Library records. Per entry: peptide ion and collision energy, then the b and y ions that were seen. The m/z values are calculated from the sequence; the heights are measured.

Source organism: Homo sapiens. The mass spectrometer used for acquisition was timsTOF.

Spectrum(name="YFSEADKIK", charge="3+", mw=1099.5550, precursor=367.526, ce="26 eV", ms2=[(260.20, 57, "y2"), (388.29, 100, "y3"), (469.25, 73, "y8++"), (503.32, 73, "y4"), (574.36, 50, "y5"), (703.40, 52, "y6"), (790.43, 48, "y7")])

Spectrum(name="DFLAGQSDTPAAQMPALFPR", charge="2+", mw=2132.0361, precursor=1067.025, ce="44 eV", ms2=[(419.24, 25, "y3"), (603.36, 29, "y5"), (632.30, 35, "b6"), (700.41, 100, "y6"), (719.34, 36, "b7"), (831.45, 28, "y7"), (935.41, 36, "b9"), (959.51, 48, "y8"), (1032.46, 28, "b10"), (1174.54, 17, "b12"), (1198.64, 22, "y11")])

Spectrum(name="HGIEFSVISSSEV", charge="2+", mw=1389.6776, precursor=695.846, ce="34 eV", ms2=[(247.13, 14, "y2"), (308.17, 25, "b3"), (334.16, 43, "y3"), (421.19, 25, "y4"), (437.21, 16, "b4"), (508.22, 22, "y5"), (584.28, 33, "b5"), (621.31, 14, "y6"), (671.31, 24, "b6"), (770.38, 100, "b7"), (883.47, 31, "b8"), (954.48, 8, "y9"), (970.50, 8, "b9"), (1057.53, 13, "b10"), (1144.56, 15, "b11"), (1273.61, 11, "b12")])

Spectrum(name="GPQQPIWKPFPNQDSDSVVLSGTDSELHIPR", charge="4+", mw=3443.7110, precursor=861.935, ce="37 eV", ms2=[(272.17, 11, "y2"), (283.14, 24, "b3"), (318.20, 55, "y5++"), (411.20, 63, "b4"), (562.79, 47, "y10++"), (606.30, 41, "y11++"), (621.34, 30, "b6"), (635.40, 28, "y5"), (662.85, 20, "y12++"), (761.91, 24, "y14++"), (805.43, 24, "y15++"), (807.41, 13, "b7"), (851.47, 17, "y7"), (862.94, 100, "y16++"), (918.44, 29, "b16++"), (966.50, 22, "y8"), (1011.49, 29, "b18++"), (1061.02, 24, "b19++"), (1067.55, 15, "y9"), (1117.57, 17, "b20++"), (1124.57, 24, "y10"), (1133.55, 16, "y21++"), (1211.60, 26, "y11"), (1255.61, 30, "y23++"), (1297.63, 23, "b24++"), (1324.69, 24, "y12"), (1423.75, 16, "y13")])

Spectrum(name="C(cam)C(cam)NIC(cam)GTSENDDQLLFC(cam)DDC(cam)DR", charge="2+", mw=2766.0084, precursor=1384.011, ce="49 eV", ms2=[(321.07, 59, "b2"), (548.20, 100, "b4"), (680.23, 55, "y5"), (708.23, 93, "b5"), (840.26, 89, "y6"), (866.30, 56, "b7"), (987.33, 100, "y7"), (1100.41, 55, "y8"), (1213.50, 56, "y9"), (1311.44, 65, "b11"), (1341.56, 38, "y10")])

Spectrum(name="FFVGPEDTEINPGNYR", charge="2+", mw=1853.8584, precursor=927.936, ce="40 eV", ms2=[(295.14, 62, "b2"), (338.18, 100, "y2"), (394.21, 57, "b3"), (451.23, 71, "b4"), (452.23, 54, "y3"), (509.25, 39, "y4"), (606.30, 47, "y5"), (720.34, 94, "y6"), (792.36, 64, "b7"), (833.43, 50, "y7"), (893.40, 61, "b8"), (962.47, 42, "y8"), (1022.45, 20, "b9"), (1063.52, 30, "y9"), (1135.53, 44, "b10"), (1178.54, 32, "y10"), (1249.57, 57, "b11"), (1404.64, 34, "y12"), (1461.66, 20, "y13")])

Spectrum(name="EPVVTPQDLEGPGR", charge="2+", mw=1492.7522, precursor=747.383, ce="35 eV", ms2=[(227.10, 26, "b2"), (326.17, 39, "b3"), (329.19, 22, "y3"), (386.21, 55, "y4"), (425.24, 38, "b4"), (515.26, 29, "y5"), (526.29, 89, "b5"), (628.34, 39, "y6"), (743.37, 25, "y7"), (751.40, 24, "b7"), (871.43, 31, "y8"), (968.48, 100, "y9"), (1069.53, 72, "y10"), (1108.55, 14, "b10"), (1165.57, 20, "b11"), (1168.60, 20, "y11"), (1267.66, 20, "y12")])

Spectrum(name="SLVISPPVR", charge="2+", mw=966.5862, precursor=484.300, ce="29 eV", ms2=[(300.19, 17, "b3"), (371.24, 12, "y3"), (413.28, 8, "b4"), (468.29, 46, "y4"), (500.31, 28, "b5"), (555.32, 100, "y5"), (597.36, 21, "b6"), (668.41, 71, "y6"), (767.48, 32, "y7")])

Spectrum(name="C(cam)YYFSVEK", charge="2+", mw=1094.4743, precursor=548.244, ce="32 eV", ms2=[(276.16, 100, "y2"), (462.26, 68, "y4"), (487.16, 25, "b3"), (609.32, 33, "y5"), (634.23, 61, "b4"), (772.39, 81, "y6"), (935.45, 96, "y7")])